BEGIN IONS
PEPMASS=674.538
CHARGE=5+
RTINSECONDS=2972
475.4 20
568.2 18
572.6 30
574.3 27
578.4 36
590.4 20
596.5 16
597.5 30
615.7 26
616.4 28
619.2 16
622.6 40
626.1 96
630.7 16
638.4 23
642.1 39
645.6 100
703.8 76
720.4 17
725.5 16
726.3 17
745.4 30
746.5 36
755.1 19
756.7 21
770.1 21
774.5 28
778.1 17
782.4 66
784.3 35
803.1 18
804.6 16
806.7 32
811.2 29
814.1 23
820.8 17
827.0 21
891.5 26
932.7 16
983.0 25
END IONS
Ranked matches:
#1 (+42.01)-SDPARKSFTEQGKEKMTPDSSKSTLDKAKE, strong
Bond coverage: 7 of 29
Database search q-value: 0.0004
Source protein: Heat shock protein hsp9 (hsp9, P50519)
Position in protein: 2-31
Measured neutral mass: 3367.654 Da
Order not fixed by the main ion series: S1-Q11, G12-K15, M16-D19, S20-K22, T24-L25, K27-E30
Peaks accounted for: 475.4 -> y4; 578.4 -> b15³⁺; 590.4 -> y5; 597.5 -> y11²⁺; 645.6 -> b11²⁺; 726.3 -> b19³⁺; 784.3 -> b7 or b21³⁺; 804.6 -> y7; 827.0 -> b22³⁺; 891.5 -> y8

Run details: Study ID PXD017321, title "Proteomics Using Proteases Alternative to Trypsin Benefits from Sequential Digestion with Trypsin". Taxon: Schizosaccharomyces pombe OY26. The sample: strain: oy26; material: whole cell lysate; extract: in-gel digest with GluC. The protease used was Glu-C. Spectra from LTQ Orbitrap Elite, fragmentation method CID. Fragments were measured at unit resolution, so match them within 0.5 m/z.